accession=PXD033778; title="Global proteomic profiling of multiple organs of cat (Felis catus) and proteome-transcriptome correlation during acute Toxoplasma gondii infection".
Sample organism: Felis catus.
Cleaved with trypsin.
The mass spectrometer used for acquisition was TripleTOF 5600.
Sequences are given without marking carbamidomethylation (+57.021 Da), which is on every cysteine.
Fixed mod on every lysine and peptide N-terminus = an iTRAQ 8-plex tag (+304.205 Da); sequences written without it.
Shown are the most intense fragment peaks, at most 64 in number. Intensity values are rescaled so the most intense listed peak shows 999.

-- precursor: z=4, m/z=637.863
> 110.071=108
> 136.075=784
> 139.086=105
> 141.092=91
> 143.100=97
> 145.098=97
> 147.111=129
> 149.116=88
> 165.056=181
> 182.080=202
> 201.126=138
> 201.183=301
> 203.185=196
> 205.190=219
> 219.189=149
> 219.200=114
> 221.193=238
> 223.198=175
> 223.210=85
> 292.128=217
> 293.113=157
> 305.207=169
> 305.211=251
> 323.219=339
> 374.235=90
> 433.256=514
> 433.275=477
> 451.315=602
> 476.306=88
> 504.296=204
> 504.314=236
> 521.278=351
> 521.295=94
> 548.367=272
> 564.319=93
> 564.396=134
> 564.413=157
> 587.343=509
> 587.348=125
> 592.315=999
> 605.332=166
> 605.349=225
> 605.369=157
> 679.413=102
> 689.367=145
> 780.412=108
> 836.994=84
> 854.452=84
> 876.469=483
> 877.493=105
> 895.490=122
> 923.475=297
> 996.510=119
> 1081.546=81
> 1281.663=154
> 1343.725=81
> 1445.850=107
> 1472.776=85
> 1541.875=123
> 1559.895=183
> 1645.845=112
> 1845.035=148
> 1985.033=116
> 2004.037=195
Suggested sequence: QATVGDINTERPGLLDLK (99%)
Calculated mass: 2547.4482 Da
Matched intensity: 27%
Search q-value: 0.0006
Protein match: Acyl-CoA-binding protein (REEP5, A0ABI7WN12)
Protein's organism: Felis catus
Ions assigned:
y1: 451.315
y2: 564.396
y3: 679.413
y10: 1445.850
y11: 1559.895
y12(2+): 836.994
y14: 1845.035
b1: 433.275
b2: 504.314
b3: 605.349
b6: 876.469
b16: 1985.033
y11-H2O: 1541.875
b3-H2O: 587.348
b11-NH3: 1472.776
a2: 476.306
tag ion: 305.211